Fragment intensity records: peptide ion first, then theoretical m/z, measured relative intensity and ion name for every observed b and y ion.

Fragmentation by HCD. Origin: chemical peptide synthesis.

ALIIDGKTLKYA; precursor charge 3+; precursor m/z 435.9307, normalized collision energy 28
185.13:480 = b2,
253.12:430 = y2,
298.18:10 = y5^2+,
298.21:60 = b3,
381.21:110 = y3,
390.73:200 = y7^2+,
448.25:270 = y8^2+,
494.30:50 = y4,
504.79:739 = y9^2+,
526.32:20 = b5,
561.33:999 = y10^2+,
595.34:110 = y5,
617.87:110 = y11^2+,
723.44:50 = y6,
780.46:160 = y7,
895.49:669 = y8,
1008.57:160 = y9

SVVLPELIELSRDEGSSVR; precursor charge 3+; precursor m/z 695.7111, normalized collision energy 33
175.12:60 = y1,
187.11:270 = b2,
286.18:280 = b3,
399.26:20 = b4,
505.27:40 = y5,
553.28:30 = y10^2+,
617.80:40 = y11^2+,
634.32:50 = y6,
674.35:60 = y12^2+,
730.89:120 = y13^2+,
749.34:10 = y7,
795.41:80 = y14^2+,
843.94:999 = y15^2+,
900.48:250 = y16^2+,
950.01:340 = y17^2+

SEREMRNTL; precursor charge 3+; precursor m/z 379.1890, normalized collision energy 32
132.10:290 = y1,
217.08:140 = b2,
233.15:70 = y2,
373.18:150 = b3,
395.19:729 = b6^2+,
452.21:999 = b7^2+,
460.24:170 = y7^2+,
502.23:180 = b4,
502.73:200 = b8^2+,
503.29:50 = y4,
524.76:200 = y8^2+,
633.27:140 = b5

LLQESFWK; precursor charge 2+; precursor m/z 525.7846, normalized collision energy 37
147.11:300 = y1,
227.18:360 = b2,
333.19:999 = y2,
355.23:30 = b3,
480.26:270 = y3,
567.29:569 = y4,
696.34:549 = y5,
824.39:729 = y6,
937.48:330 = y7

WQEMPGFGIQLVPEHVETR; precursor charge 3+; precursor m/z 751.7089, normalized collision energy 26
175.12:10 = y1,
276.17:60 = y2,
315.15:300 = b2,
321.17:10 = y5^2+,
405.21:30 = y3,
434.22:190 = y7^2+,
444.19:290 = b3,
483.75:40 = y8^2+,
504.28:20 = y4,
575.23:140 = b4,
604.33:30 = y10^2+,
641.34:40 = y5,
689.38:30 = y12^2+,
762.91:20 = y13^2+,
770.38:20 = y6,
791.42:30 = y14^2+,
839.95:999 = y15^2+,
867.43:819 = y7,
876.37:20 = b7,
905.47:190 = y16^2+,
933.39:40 = b8,
966.50:110 = y8,
969.99:340 = y17^2+,
1034.02:30 = y18^2+,
1046.48:30 = b9,
1079.58:70 = y9,
1174.54:40 = b10,
1207.64:50 = y10,
1287.62:30 = b11,
1377.75:10 = y12,
1386.69:10 = b12

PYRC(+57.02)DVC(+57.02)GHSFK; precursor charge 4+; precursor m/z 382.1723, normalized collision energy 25
147.11:100 = y1,
259.64:50 = y4^2+,
288.15:20 = y5^2+,
294.18:50 = y2,
346.64:210 = b5^2+,
368.17:130 = y6^2+,
381.21:210 = y3,
382.49:170 = b9^3+,
396.18:40 = b6^2+,
411.50:100 = b10^3+,
417.70:100 = y7^2+,
422.52:100 = y10^3+,
460.53:40 = b11^3+,
476.88:999 = y11^3+,
518.27:50 = y4,
555.23:20 = y9^2+,
573.23:50 = b9^2+,
575.29:140 = y5,
616.75:60 = b10^2+,
692.28:30 = b5,
735.32:180 = y6,
791.35:20 = b6

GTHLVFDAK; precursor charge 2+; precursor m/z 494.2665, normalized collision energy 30
147.11:220 = y1,
159.08:80 = b2,
218.15:999 = y2,
296.14:519 = b3,
333.18:110 = y3,
409.22:380 = b4,
415.23:639 = y7^2+,
465.76:50 = y8^2+,
480.25:190 = y4,
508.29:230 = b5,
579.31:340 = y5,
655.36:70 = b6,
692.40:450 = y6,
770.38:220 = b7,
829.46:80 = y7,
841.42:60 = b8

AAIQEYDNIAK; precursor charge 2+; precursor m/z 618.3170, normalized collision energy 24
143.08:130 = b2,
147.11:130 = y1,
218.15:220 = y2,
256.17:370 = b3,
331.23:50 = y3,
362.19:20 = y6^2+,
384.22:160 = b4,
445.28:110 = y4,
490.74:490 = y8^2+,
513.27:160 = b5,
547.28:959 = y9^2+,
560.30:210 = y5,
582.80:60 = y10^2+,
676.33:30 = b6,
723.37:579 = y6,
791.36:20 = b7,
852.41:999 = y7,
905.40:20 = b8,
980.47:829 = y8,
1018.48:50 = b9,
1089.52:30 = b10,
1093.55:120 = y9

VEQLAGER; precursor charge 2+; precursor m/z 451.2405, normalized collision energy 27
175.12:70 = y1,
216.61:30 = y4^2+,
229.12:430 = b2,
273.16:10 = y5^2+,
304.16:20 = y2,
337.19:60 = y6^2+,
357.18:240 = b3,
361.18:340 = y3,
401.71:20 = y7^2+,
432.22:619 = y4,
470.26:40 = b4,
545.30:559 = y5,
673.36:999 = y6,
802.41:250 = y7